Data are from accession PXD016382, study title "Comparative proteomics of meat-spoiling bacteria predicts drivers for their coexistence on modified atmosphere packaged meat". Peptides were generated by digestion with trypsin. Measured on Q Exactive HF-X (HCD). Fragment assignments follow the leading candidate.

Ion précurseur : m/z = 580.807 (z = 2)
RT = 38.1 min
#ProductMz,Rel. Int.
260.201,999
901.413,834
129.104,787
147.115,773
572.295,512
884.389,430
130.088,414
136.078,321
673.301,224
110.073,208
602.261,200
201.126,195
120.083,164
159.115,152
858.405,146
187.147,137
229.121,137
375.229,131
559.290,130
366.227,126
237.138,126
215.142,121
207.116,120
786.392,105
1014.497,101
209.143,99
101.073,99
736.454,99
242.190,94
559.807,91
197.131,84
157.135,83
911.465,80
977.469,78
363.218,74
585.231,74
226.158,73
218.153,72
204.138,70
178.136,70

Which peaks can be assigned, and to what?
147.115 (y(1)), 260.201 (y(2)), 375.229 (y(3)), 201.126 (b(2)), 673.301 (b(6)), 786.392 (b(7)), 901.413 (b(8)), 1014.497 (b(9)), 129.104 (y(1)-H2O), 130.088 (y(1)-NH3), 242.190 (y(2)-H2O), 572.295 (parent-NH3++), 229.121 (internal-ID), 110.073 (immonium H), 136.078 (immonium Y)

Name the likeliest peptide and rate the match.
TVGYDHIDLK
Reliability: high

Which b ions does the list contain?
b2, b6, b7, b8 and b9.